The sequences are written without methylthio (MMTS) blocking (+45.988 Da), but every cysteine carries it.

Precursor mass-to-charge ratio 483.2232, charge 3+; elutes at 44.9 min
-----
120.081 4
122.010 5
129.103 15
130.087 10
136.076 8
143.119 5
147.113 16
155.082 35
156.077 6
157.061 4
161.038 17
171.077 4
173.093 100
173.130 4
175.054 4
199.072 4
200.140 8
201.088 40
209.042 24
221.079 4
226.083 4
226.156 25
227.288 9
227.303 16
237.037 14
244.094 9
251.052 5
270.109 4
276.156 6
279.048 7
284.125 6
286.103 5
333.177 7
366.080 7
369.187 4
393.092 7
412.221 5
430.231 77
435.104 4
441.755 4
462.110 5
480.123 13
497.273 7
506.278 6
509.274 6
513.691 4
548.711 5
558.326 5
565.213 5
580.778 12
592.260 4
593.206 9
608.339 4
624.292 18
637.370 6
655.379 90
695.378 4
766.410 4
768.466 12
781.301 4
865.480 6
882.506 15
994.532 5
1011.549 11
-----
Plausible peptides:
1. AESCENLPKPGEK (0.99)
Modified residues: only the fixed ones | Monoisotopic mass: 1446.6483 Da | Matched intensity: 80% | Bond coverage: 11 of 12
Explained peaks: 173.093 = a2; 655.379 = y6; 430.231 = y4; 201.088 = b2; 155.082 = int PG; 226.156 = int PK; 209.042 = int SC-28; 624.292 = y11^2; 147.113 = y1; 882.506 = y8; 129.103 = y1-18; 237.037 = int SC; 480.123 = int SCEN; 768.466 = y7; 580.778 = y10^2; 1011.549 = y9; 130.087 = y1-17; 244.094 = int EN; 333.177 = y3; 393.092 = int CEN; 366.080 = int ESC; 279.048 = int CE; 497.273 = y9-18^2; 865.480 = y8-17; 284.125 = int PGE; 506.278 = y9^2; 509.274 = int PKPGE; 276.156 = y2; 637.370 = y6-18; 251.052 = int CE-28; 994.532 = y9-17; 412.221 = y4-18; 558.326 = y5; 441.755 = y8^2; 226.083 = int EN-18; 270.109 = b3-18

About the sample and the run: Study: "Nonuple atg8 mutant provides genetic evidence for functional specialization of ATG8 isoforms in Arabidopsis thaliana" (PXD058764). This sample is of Arabidopsis thaliana origin. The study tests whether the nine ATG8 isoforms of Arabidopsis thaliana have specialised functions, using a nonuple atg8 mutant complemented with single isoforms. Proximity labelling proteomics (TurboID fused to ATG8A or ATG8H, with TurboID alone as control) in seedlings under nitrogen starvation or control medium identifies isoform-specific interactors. Recorded for this sample: strain: Col-0; material: seedlings, 7-day-old; extract: streptavidin pull-down of biotinylated proteins, on-bead trypsin digest. The sample was digested using trypsin. These are HCD spectra acquired on Orbitrap Exploris 480.